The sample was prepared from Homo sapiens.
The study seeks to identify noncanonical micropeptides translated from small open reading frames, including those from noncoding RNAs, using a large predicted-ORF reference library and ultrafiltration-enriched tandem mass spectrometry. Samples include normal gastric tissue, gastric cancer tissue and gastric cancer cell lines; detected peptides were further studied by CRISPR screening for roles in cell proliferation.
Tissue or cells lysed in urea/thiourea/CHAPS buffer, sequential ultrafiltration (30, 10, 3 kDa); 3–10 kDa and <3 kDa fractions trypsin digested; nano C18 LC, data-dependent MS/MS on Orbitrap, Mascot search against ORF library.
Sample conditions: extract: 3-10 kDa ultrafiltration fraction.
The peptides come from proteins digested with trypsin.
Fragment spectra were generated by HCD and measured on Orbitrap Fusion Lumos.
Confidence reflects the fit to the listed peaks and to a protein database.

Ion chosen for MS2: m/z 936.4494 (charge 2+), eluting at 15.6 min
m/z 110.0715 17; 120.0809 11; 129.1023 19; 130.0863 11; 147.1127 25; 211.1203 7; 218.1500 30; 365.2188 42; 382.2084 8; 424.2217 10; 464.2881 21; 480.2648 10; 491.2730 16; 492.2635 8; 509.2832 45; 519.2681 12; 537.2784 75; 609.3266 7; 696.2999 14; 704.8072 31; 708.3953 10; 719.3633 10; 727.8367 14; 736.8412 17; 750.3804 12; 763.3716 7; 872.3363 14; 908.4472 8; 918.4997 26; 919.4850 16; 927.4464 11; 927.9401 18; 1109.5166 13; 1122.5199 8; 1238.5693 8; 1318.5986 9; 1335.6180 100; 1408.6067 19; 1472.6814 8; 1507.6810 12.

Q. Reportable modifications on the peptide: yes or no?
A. Modifications to report: none.

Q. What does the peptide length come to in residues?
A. 18 residues long.

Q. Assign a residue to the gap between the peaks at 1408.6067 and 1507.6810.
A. The gap equals 99.0743 and corresponds to valine (V), which has a residue mass of 99.0684.

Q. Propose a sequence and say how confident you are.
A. LGTQHPESNSAGNDVFAK
Est. probability: 0.99

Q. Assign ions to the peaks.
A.
110.0715 → imm(H)
120.0809 → imm(F)
129.1023 → y1-H2O
130.0863 → y1-NH3
147.1127 → y1
218.1500 → y2
365.2188 → y3
382.2084 → b4-H2O
464.2881 → y4
509.2832 → a5
519.2681 → b5-H2O
537.2784 → b5
696.2999 → b14-NH3++
704.8072 → b14++
727.8367 → y14-H2O++
736.8412 → y14++
750.3804 → y7
763.3716 → b7
908.4472 → y9
927.4464 → prec-H2O++
927.9401 → prec-NH3++
1109.5166 → y11
1122.5199 → b11
1238.5693 → y12
1318.5986 → y13-NH3
1335.6180 → y13
1408.6067 → b14
1472.6814 → y14
1507.6810 → b15

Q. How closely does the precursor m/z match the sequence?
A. The m/z calculates to 936.4478, so the error is +1.8 ppm.